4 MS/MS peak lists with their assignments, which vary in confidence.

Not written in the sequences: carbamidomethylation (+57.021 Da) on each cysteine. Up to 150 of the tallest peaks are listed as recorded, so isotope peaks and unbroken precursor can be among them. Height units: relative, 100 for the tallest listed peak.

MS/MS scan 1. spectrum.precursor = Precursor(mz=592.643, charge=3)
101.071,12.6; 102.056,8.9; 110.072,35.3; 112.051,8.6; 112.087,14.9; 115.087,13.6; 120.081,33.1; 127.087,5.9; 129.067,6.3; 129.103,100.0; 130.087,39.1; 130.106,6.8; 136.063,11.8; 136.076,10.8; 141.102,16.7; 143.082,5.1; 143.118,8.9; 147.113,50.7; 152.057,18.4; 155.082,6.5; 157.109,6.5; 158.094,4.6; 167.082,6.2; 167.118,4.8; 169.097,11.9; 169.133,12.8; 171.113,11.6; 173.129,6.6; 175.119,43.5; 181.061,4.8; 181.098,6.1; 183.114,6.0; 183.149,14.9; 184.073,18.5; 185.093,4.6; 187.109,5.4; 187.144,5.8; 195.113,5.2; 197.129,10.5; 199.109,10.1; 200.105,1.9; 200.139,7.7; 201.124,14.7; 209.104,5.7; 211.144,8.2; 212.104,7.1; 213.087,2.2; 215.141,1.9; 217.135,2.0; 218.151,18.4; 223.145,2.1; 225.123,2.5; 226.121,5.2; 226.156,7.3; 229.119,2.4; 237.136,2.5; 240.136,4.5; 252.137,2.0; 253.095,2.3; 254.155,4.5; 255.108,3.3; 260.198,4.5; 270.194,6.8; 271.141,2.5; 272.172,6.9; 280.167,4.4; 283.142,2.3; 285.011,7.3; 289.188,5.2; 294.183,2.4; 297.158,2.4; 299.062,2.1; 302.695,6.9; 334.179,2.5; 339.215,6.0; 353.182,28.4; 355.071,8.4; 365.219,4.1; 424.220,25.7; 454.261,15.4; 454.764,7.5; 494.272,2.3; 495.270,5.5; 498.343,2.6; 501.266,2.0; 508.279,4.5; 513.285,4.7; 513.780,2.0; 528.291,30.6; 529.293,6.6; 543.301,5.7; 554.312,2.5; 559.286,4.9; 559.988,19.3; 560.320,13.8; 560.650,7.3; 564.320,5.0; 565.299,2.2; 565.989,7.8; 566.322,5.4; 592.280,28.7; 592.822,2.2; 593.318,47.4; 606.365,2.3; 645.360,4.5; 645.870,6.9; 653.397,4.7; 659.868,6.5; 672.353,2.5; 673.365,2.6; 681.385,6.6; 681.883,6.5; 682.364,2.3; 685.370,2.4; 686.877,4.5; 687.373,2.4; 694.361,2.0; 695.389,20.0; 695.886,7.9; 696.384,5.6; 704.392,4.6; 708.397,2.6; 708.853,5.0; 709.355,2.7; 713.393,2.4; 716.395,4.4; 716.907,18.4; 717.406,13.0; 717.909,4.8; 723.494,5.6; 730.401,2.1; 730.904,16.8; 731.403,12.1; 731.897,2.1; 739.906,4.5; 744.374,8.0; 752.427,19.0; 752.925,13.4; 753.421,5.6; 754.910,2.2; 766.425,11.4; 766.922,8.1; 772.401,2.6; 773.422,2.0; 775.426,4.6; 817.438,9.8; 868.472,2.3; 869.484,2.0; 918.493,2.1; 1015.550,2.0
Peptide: RLS(+79.97)TSTGSPRPPVAAAK, 35%; alternatively RLSTSTGS(+79.97)PRPPVAAAK, 25%; alternatively RLSTST(+79.97)GSPRPPVAAAK, 15%; alternatively RLSTS(+79.97)TGSPRPPVAAAK, 15%
Interpreted peaks (first sequence): 112.087 R-NH3 immonium, 127.087 b2-NH3 2+, 129.103 y1-H2O, 130.087 y1-NH3, 130.106 y1-H2O isotope, 147.113 y1, 200.139 y2-H2O, 201.124 y2-NH3, 218.151 y2, 270.194 b2, 289.188 y3, 294.183 int. PPV, 339.215 b3-H3PO4, 365.219 int. PPVA, 513.285 b10-H3PO4 2+, 559.988 p-H3PO4 3+, 560.320 p-H3PO4 3+ isotope, 560.650 p-H3PO4 3+ 2nd isotope, 653.397 y7, 659.868 b13-H3PO4 2+, 685.370 b7-H3PO4, 695.389 b14-H3PO4 2+, 695.886 b14-H3PO4 2+ isotope, 696.384 b14-H3PO4 2+ 2nd isotope, 708.853 b13 2+, 709.355 b13 2+ isotope, 730.904 b15-H3PO4 2+, 731.403 b15-H3PO4 2+ isotope, 744.374 b14 2+, 766.425 b16-H3PO4 2+, 766.922 b16-H3PO4 2+ isotope, 772.401 b8-H3PO4

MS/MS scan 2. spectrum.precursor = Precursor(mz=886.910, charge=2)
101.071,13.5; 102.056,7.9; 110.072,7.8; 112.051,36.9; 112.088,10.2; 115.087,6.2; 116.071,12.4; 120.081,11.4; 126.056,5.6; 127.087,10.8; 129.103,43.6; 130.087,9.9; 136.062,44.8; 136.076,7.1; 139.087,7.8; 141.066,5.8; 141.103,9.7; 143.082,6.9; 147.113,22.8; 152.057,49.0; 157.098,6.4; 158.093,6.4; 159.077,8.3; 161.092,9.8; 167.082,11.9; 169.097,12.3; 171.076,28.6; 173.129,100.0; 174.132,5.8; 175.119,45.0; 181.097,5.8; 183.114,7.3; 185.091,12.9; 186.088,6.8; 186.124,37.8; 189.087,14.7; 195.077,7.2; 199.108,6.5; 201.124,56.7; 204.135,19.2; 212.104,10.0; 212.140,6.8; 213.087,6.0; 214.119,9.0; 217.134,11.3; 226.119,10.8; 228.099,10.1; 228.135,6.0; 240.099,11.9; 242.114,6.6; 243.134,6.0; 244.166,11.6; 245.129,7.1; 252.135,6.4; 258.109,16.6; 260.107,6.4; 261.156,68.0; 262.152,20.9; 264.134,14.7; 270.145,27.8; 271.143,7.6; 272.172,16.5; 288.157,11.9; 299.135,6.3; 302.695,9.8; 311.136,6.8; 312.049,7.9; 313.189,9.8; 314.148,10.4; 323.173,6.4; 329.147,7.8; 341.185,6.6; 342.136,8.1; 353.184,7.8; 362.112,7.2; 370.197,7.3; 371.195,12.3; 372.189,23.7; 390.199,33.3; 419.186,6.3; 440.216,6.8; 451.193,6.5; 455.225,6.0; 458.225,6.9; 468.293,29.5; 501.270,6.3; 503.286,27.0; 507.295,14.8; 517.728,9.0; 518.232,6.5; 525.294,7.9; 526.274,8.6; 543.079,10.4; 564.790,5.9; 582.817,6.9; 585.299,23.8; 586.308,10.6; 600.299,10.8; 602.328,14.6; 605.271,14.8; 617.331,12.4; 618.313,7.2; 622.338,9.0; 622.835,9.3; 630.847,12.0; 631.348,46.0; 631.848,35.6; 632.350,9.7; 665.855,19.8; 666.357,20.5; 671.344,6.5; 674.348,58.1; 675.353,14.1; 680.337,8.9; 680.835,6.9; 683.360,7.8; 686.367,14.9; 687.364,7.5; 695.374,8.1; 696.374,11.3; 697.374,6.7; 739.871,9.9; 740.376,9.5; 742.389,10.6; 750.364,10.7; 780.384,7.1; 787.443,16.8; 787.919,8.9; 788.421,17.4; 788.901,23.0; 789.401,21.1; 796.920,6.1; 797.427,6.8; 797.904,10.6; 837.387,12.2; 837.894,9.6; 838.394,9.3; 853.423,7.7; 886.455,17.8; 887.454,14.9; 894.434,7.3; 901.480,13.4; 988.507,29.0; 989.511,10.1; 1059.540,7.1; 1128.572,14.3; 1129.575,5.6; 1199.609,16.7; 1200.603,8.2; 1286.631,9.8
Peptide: SLSTSAS(+79.97)ASNLGNLEGGK, 95%
Bond coverage: 13 of 17
Interpreted peaks: 102.056 E immonium, 129.103 y1-H2O, 130.087 y1-NH3, 147.113 y1, 173.129 a2, 174.132 a2 isotope, 183.114 b2-H2O, 186.124 y2-H2O, 201.124 b2, 204.135 y2, 261.156 y3, 270.145 b3-H2O, 288.157 b3, 371.195 b4-H2O, 372.189 y4-H2O, 390.199 y4, 458.225 b5-H2O, 503.286 y5, 564.790 y12-H3PO4 2+, 600.299 y6-NH3, 605.271 y12-NH3 2+, 617.331 y6, 674.348 y7, 675.353 y7 isotope, 787.443 y8, 901.480 y9, 988.507 y10, 989.511 y10 isotope, 1059.540 y11, 1128.572 y12-H3PO4, 1129.575 y12-H3PO4 isotope, 1199.609 y13-H3PO4, 1200.603 y13-H3PO4 isotope, 1286.631 y14-H3PO4

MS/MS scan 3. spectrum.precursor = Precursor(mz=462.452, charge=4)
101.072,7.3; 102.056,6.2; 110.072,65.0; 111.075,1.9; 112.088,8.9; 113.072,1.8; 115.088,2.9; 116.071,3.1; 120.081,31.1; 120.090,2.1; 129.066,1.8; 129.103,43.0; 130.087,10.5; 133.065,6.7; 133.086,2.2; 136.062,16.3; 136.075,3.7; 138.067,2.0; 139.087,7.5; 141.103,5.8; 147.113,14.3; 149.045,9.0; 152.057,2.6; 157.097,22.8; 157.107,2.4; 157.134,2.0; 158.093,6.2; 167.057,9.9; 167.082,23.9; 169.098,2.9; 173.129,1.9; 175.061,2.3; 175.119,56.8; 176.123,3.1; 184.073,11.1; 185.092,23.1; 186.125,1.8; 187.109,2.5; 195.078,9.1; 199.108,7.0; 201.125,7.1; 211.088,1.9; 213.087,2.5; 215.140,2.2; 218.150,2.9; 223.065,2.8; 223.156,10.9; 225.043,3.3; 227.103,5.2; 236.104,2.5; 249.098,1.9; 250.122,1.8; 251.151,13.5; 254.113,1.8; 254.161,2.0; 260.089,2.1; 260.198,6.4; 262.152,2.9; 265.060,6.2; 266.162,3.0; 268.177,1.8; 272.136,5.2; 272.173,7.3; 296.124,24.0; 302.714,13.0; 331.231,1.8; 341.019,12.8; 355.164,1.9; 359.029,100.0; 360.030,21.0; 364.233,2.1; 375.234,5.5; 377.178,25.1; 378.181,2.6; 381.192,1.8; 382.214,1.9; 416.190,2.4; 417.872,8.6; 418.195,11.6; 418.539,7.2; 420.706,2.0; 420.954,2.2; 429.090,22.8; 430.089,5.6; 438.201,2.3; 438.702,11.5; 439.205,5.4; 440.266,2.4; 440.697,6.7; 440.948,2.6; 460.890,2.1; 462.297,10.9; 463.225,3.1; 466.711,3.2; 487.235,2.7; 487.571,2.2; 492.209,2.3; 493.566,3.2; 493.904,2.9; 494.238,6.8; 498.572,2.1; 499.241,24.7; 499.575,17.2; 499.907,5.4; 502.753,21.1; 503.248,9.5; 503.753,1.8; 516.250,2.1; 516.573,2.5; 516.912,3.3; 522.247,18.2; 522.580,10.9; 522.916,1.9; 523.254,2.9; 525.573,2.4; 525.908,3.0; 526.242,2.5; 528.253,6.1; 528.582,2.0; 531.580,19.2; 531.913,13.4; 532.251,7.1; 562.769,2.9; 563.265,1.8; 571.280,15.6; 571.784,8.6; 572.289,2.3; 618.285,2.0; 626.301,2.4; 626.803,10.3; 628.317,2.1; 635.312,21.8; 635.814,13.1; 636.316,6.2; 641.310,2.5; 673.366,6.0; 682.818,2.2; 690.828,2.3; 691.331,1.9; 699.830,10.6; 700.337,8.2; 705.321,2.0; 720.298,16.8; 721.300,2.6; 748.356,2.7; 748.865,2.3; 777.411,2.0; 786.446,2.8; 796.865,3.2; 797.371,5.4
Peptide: S(+79.97)PSPEQHKRPMDSDR, 65%; alternatively SPS(+79.97)PEQHKRPMDSDR, 35%
Interpreted peaks (first sequence): 101.072 Q immonium, 102.056 E immonium, 110.072 H immonium, 111.075 H immonium isotope, 112.088 R-NH3 immonium, 157.107 y1-H2O, 158.093 y1-NH3, 167.082 b2-H3PO4, 175.119 y1, 176.123 y1 isotope, 254.113 b3-H3PO4, 265.060 b2, 272.136 y2-H2O, 355.164 int. PEQ, 377.178 y3, 378.181 y3 isotope, 381.192 y9 3+, 420.706 y14 4+, 420.954 y14 4+ isotope, 438.702 y7 2+, 439.205 y7 2+ isotope, 492.209 y4, 494.238 y8-NH3 2+, 499.241 y12 3+, 499.575 y12 3+ isotope, 499.907 y12 3+ 2nd isotope, 502.753 y8 2+, 528.253 y13 3+, 562.769 y9-NH3 2+, 571.280 y9 2+, 571.784 y9 2+ isotope, 572.289 y9 2+ 2nd isotope, 626.301 y10-H2O 2+, 626.803 y10-NH3 2+, 635.312 y10 2+, 635.814 y10 2+ isotope, 636.316 y10 2+ 2nd isotope, 690.828 y11-H2O 2+, 691.331 y11-H2O 2+ isotope, 699.830 y11 2+, 700.337 y11 2+ isotope, 720.298 y6, 721.300 y6 isotope, 748.356 y12 2+

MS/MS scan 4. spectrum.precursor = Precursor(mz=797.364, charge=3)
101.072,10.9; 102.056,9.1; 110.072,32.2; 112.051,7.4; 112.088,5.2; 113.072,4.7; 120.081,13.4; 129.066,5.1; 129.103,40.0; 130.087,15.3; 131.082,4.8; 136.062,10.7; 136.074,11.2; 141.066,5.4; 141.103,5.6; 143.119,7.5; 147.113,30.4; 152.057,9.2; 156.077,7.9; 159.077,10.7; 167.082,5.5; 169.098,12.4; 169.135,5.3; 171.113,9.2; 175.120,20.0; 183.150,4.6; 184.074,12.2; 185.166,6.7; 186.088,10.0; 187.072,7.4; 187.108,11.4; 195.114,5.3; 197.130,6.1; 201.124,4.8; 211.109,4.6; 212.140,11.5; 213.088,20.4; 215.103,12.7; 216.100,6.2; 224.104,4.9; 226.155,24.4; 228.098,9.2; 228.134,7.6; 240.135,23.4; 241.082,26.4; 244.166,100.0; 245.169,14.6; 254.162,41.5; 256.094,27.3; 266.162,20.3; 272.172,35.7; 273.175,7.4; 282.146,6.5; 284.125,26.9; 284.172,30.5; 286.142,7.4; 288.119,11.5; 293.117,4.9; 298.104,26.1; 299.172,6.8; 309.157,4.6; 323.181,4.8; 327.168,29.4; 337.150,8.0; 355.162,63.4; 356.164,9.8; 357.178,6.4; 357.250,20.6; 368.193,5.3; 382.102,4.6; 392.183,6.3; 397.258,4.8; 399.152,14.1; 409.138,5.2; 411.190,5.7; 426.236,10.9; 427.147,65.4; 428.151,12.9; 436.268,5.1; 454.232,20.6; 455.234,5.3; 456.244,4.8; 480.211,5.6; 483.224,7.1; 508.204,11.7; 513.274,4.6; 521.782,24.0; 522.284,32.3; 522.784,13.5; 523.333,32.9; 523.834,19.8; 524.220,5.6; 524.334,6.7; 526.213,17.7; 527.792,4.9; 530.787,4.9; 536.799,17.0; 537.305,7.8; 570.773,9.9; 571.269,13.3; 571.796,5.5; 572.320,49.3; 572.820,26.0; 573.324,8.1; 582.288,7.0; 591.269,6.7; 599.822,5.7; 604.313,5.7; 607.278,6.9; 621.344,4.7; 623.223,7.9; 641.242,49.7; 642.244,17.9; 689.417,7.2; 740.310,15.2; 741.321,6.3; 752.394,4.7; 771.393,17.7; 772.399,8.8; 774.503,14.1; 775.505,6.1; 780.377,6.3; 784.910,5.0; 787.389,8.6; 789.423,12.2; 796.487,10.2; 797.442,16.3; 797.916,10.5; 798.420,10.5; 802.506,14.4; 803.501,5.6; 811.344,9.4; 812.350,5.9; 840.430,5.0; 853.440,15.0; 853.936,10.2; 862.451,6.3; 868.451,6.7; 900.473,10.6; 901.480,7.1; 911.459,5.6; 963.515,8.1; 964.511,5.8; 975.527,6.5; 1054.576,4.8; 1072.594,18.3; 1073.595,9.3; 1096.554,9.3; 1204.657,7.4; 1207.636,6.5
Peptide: VDS(+79.97)AVQGLEATS(+79.97)PPKESHIHK, 60%; alternatively VDS(+79.97)AVQGLEAT(+79.97)SPPKESHIHK, 15%; alternatively VDSAVQGLEAT(+79.97)S(+79.97)PPKESHIHK, 15%
Interpreted peaks (first sequence): 101.072 Q immonium, 102.056 E immonium, 110.072 H immonium, 129.103 y1-H2O, 130.087 y1-NH3, 147.113 y1, 187.108 a2, 215.103 b2, 266.162 y2-H2O, 284.125 b3-H3PO4, 284.172 y2, 355.162 b4-H3PO4, 356.164 b4-H3PO4 isotope, 382.102 b3, 397.258 y3, 454.232 b5-H3PO4, 455.234 b5-H3PO4 isotope, 527.792 y9-H2O 2+, 536.799 y9 2+, 537.305 y9 2+ isotope, 582.288 b6-H3PO4, 621.344 y5, 752.394 b8-H3PO4, 1054.576 y9-H2O, 1072.594 y9, 1073.595 y9 isotope

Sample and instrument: Derived from Neurospora crassa. Protease used: trypsin. The measurements were made on Q Exactive.